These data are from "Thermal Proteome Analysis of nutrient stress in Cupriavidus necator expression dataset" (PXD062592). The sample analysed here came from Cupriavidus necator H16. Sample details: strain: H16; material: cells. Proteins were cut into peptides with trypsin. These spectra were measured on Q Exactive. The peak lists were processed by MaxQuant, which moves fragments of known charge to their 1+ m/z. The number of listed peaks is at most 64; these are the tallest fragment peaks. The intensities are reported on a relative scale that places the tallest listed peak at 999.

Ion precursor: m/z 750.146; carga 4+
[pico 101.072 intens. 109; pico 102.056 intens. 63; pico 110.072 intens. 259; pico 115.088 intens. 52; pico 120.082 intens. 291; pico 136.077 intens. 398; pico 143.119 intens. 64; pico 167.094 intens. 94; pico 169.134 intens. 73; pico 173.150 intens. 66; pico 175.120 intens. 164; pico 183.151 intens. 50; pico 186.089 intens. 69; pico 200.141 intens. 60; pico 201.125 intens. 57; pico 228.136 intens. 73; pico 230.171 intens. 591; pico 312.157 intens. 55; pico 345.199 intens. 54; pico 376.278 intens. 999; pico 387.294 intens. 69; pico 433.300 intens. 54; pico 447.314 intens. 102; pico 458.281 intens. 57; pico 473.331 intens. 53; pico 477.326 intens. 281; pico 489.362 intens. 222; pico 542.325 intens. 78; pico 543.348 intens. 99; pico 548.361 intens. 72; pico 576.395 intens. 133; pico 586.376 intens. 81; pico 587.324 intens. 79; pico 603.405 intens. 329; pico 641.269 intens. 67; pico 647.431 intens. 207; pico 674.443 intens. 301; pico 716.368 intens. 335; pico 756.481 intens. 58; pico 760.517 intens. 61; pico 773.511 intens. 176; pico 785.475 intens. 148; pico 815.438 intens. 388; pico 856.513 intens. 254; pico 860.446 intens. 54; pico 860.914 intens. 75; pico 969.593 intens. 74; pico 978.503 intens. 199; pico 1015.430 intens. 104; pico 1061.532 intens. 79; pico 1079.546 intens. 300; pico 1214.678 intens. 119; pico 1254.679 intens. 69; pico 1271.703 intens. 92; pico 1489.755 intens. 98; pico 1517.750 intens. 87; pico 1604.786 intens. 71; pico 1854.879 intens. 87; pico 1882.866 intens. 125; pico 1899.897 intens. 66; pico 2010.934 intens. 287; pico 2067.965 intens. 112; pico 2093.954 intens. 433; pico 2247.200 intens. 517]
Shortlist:
1. [TMT6plex]-DIEEVYTPFGHSDYQTIVANIK[TMT6plex] | confident
Explained intensity: 62%
Bonds covered: 16 of 21
Measured neutral mass: 2996.555 Da
Assigned peaks: 101.072 Q immonium; 102.056 E immonium; 110.072 H immonium; 120.082 F immonium; 136.077 Y immonium; 186.089 int(AN); 200.141 int(NI-CO); 228.136 int(NI); 230.171 cleaved tag; 345.199 b1; 376.278 y1; 458.281 b2; 489.362 y2; 586.376 y3-NH3; 587.324 b3; 603.405 y3; 641.269 int(PFGHSD); 674.443 y4; 716.368 b4; 756.481 y5-NH3; 773.511 y5; 815.438 b5; 978.503 b6; 1061.532 b7-H2O; 1079.546 b7; 1489.755 a11; 1517.750 b11; 1604.786 b12; 1854.879 a14; 1882.866 b14; 2010.934 b15